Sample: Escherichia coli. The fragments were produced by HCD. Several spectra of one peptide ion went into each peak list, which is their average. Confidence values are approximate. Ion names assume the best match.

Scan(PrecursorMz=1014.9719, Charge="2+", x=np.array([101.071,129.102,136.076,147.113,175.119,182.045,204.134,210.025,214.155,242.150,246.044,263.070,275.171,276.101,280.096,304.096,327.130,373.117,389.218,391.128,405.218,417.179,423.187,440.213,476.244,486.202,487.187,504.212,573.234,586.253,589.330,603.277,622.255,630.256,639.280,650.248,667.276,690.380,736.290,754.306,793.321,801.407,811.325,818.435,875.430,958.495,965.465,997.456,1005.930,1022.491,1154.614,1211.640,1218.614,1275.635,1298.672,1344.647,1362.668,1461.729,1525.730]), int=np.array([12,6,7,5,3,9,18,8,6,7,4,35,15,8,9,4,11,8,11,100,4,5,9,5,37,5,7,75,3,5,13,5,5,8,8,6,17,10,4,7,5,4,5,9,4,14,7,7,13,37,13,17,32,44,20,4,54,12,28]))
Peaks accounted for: 147.113 y1 | 204.134 y2 | 275.171 y3 | 389.218 y4 | 476.244 y5 | 589.330 y6 | 690.380 y7 | 818.435 y8 | 965.465 y9 | 1022.491 y10 | 1218.614 y12 | 1275.635 y13 | 1362.668 y14 | 1525.730 y15 | 263.070 b2 | 391.128 b3 | 504.212 b4 | 667.276 b5 | 754.306 b6 | 811.325 b7 | 129.102 y1-H2O | 801.407 y8-NH3 | 958.495 y10-CH4SO | 1154.614 y12-CH4SO | 1211.640 y13-CH4SO | 1298.672 y14-CH4SO | 1344.647 y14-H2O | 1461.729 y15-CH4SO | 875.430 y17-NH3(2+) | 327.130 b3-CH4SO | 373.117 b3-H2O | 440.213 b4-CH4SO | 486.202 b4-H2O | 487.187 b4-NH3 | 603.277 b5-CH4SO | 650.248 b5-NH3 | 736.290 b6-H2O | 793.321 b7-H2O | 639.280 a5 | 214.155 internal QL-CO | 242.150 internal QL | 276.101 internal M(ox)Q | 405.218 internal QLY | 101.071 immonium Q | 136.076 immonium Y
Top candidate: DM(ox)QLYSGPVGM(ox)QTLSNAGK
Chance of being right: 99%
Mods: oxidation on M2 and oxidation on M11
Calculated monoisotopic mass: 2027.9292 Da
Explained intensity: 89%
Bonds covered: 16 of 18
Residues the ladder does not order: D1-M2, P8-V9